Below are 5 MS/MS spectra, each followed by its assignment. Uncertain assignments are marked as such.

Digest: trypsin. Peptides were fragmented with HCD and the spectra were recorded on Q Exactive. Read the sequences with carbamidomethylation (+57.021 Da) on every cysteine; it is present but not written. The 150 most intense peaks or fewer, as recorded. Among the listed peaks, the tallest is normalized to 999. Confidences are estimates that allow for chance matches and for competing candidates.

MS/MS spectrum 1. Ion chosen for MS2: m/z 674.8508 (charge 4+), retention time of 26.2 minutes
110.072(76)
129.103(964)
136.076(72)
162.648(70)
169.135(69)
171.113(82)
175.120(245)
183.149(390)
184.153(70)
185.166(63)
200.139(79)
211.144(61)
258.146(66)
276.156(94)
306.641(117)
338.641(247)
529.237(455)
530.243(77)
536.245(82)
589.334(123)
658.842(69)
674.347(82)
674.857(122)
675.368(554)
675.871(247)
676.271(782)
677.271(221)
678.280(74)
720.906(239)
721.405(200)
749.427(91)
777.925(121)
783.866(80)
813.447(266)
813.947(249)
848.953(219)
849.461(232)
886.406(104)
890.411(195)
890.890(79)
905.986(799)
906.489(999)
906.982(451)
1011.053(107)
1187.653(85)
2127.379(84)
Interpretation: not identified
Precursor neutral mass: 2695.374 Da

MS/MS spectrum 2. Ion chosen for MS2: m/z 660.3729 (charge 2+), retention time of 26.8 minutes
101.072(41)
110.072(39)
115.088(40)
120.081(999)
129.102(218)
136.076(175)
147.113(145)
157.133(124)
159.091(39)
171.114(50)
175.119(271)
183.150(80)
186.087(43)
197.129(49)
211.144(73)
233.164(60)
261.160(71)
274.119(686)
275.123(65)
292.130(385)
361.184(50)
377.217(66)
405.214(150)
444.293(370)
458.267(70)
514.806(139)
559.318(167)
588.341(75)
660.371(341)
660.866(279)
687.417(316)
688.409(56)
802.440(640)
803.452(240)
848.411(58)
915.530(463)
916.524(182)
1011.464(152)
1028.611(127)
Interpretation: GSFLIDKD[Methyl]GVVR
Conf.: 70%
Precursor neutral mass: 1318.731 Da
Assigned peaks: {"120.081": "imm F", "175.119": "y1", "233.164": "int(FL-CO)", "261.160": "int(FL)", "274.119": "b3-H2O", "275.123": "b3-H2O isotope", "292.130": "b3", "377.217": "a4", "405.214": "b4", "458.267": "y8++", "514.806": "y9++", "559.318": "y5", "588.341": "y10++", "660.371": "parent++", "687.417": "y6", "802.440": "y7", "915.530": "y8", "1028.611": "y9"}

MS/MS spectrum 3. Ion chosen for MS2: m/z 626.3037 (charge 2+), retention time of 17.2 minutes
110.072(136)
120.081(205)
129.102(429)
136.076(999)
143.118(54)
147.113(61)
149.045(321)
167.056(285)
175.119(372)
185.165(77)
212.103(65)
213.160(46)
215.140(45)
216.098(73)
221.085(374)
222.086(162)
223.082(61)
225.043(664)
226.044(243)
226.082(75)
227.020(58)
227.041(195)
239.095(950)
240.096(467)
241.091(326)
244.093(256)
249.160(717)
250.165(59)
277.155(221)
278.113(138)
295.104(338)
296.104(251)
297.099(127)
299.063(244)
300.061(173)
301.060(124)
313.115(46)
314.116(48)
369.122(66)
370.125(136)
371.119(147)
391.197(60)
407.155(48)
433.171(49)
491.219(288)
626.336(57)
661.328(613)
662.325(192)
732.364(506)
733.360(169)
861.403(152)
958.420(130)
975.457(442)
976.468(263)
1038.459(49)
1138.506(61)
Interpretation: none found
Precursor neutral mass: 1250.593 Da

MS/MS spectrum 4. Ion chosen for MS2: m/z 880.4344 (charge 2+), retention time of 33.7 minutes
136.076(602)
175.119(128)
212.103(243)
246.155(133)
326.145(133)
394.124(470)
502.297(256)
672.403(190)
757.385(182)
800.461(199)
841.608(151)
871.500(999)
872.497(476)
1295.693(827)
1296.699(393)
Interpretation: YDDAPNNVAQAVIE[Methyl]AR
Conf.: 85%
Chemical formula: C75H118N22O27
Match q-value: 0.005
Precursor neutral mass: 1758.854 Da
Assigned peaks: {"136.076": "imm Y", "175.119": "y1", "212.103": "int(PN)", "246.155": "y2", "326.145": "int(PNN)", "394.124": "b3", "502.297": "y4", "672.403": "y6", "800.461": "y7", "871.500": "y8", "872.497": "y8 isotope", "1295.693": "y12", "1296.699": "y12 isotope"}

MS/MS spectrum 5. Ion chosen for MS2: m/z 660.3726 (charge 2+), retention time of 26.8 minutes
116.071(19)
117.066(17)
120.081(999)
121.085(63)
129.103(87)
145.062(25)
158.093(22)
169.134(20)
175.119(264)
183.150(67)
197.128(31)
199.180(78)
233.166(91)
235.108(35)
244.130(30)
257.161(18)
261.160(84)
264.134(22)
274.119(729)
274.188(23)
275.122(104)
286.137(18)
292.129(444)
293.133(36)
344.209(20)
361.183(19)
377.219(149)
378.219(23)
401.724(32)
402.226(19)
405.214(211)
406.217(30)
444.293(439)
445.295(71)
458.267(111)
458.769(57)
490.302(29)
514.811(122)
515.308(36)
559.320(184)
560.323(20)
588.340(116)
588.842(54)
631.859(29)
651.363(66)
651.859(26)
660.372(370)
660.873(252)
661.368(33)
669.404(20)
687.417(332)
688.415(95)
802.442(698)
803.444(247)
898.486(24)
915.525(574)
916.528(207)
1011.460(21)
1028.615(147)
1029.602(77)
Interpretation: none found
Precursor neutral mass: 1318.731 Da